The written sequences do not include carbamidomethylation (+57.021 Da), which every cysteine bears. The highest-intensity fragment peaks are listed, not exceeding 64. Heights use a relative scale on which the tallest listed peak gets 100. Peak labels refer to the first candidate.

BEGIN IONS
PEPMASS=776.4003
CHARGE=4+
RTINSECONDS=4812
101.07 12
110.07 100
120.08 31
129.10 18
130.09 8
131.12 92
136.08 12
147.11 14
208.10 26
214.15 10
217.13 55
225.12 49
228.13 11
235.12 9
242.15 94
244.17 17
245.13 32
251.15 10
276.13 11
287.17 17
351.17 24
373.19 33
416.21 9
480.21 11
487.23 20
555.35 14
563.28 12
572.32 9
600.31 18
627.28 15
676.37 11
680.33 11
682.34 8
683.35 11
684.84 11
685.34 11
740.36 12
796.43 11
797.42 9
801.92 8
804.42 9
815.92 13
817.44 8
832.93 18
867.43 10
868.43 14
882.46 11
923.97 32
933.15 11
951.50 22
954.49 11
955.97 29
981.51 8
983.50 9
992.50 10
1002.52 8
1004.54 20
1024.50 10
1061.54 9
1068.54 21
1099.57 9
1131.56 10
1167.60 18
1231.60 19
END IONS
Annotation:
147.11  y1 +K
351.17  y3 +GM(ox)
480.21  y4 +E
627.28  y5 +F
740.36  y6 +L
981.51  y8 +LQ
1068.54  y9 +S
1231.60  y10 +Y
684.84  y11^2 +H
955.97  y17^2
1024.50  y18^2 +H
1131.56  y20^2 +TL
954.49  y25^3
242.15  b2 +IQ
1061.54  b19^2
129.10  y1-H2O
130.09  y1-NH3
287.17  y3-CH4SO
416.21  y4-CH4SO
563.28  y5-CH4SO
676.37  y6-CH4SO
804.42  y7-CH4SO
1004.54  y9-CH4SO
1167.60  y10-CH4SO
923.97  y17-CH4SO^2
992.50  y18-CH4SO^2
1099.57  y20-CH4SO^2
225.12  b2-NH3
214.15  a2
217.13  internal PF-CO
228.13  internal NL
235.12  internal HP
245.13  internal PF
251.15  internal LH
276.13  internal FQ
373.19  internal QPF
487.23  internal PFQN
600.31  internal PFQNL
101.07  imm(Q)
110.07  imm(H)
120.08  imm(F)
136.08  imm(Y)
685.34  y11^2 isotope
Proposed sequence: IQPFQNLTLHPASSSLHYSLQLFEGM(ox)K
ID confidence: secure, 99%
Could also be: none found
Calculated mass: 3101.5644 Da | Share of listed intensity explained: 72% | Bonds covered: 13 of 26 | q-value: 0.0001 | From protein: Branched-chain-amino-acid aminotransferase, mitochondrial (BCAT2, O15382) | Protein positions: 80-106 | Species: Homo sapiens | Neutral mass: 3101.572 Da

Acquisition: Species: Homo sapiens. Recorded for this sample: strain: VCaP; material: prostate cancer cell line. The peptides come from proteins digested with trypsin. For these measurements the instrument was Q Exactive Plus and fragmentation was done by HCD.